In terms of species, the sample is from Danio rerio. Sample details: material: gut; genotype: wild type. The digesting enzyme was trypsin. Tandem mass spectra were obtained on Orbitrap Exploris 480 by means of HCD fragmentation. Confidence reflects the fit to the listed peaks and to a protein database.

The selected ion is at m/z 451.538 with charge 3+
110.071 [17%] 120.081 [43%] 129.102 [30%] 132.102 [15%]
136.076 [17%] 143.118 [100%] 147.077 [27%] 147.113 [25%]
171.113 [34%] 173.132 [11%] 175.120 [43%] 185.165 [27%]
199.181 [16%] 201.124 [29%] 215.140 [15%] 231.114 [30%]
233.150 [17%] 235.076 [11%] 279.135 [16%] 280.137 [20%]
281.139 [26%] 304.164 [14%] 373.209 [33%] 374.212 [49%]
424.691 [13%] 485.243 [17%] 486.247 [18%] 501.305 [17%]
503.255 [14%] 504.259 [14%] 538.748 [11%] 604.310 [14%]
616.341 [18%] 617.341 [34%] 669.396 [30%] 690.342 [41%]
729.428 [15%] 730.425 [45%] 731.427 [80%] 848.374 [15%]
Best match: EFDLDEDEGRK
Est. probability: 0.90
Lower-ranked matches: none close
Formula: C56H85N15O24 | Intensity explained: 14% | Bond coverage: 4 of 10 | From protein: Eukaryotic translation initiation factor 2 subunit 2 (eif2s2, Q6NY78) | Residues: 53-63
Annotation:
mz,ion
120.081,Imm-F
129.102,y1-H2O
147.113,y1
848.374,y7
604.310,y5
424.691,y7++
538.748,y9++